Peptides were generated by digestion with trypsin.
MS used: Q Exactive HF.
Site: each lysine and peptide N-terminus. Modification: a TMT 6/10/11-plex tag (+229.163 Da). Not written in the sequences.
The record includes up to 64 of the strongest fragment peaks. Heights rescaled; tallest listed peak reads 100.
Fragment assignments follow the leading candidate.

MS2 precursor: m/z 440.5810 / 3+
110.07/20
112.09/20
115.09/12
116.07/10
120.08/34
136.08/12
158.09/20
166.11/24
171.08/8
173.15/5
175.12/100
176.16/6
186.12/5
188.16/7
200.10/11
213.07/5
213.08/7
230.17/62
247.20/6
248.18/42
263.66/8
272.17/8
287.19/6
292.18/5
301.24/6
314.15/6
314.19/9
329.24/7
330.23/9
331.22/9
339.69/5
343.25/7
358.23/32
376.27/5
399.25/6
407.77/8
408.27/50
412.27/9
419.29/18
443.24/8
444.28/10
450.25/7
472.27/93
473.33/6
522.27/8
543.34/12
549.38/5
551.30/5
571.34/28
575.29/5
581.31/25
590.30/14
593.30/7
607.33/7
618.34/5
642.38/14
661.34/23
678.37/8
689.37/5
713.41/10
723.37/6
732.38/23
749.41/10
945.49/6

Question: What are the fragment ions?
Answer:
175.12,y1
331.22,y2
166.11,y2(2+)
607.33,y4
678.37,y5
339.69,y5(2+)
749.41,y6
358.23,b1
472.27,b2
571.34,b3
642.38,b4
713.41,b5
158.09,y1-NH3
314.19,y2-NH3
443.24,y3-NH3
590.30,y4-NH3
661.34,y5-NH3
732.38,y6-NH3
945.49,y8-NH3
330.23,a1
444.28,a2
543.34,a3
112.09,immonium R-NH3
120.08,immonium F
230.17,intact tag

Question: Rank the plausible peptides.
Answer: QNVAAFERR, 0.99

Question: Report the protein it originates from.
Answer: Coenzyme Q10A (COQ10A, F6UE43), residues 219 to 227.

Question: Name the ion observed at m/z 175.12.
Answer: The annotation at m/z 175.12 is y1, which stands for the last residue (R), charge 1+.

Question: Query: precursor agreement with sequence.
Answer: The theoretical value, m/z 440.5842, yields a relative error of -7.3 ppm.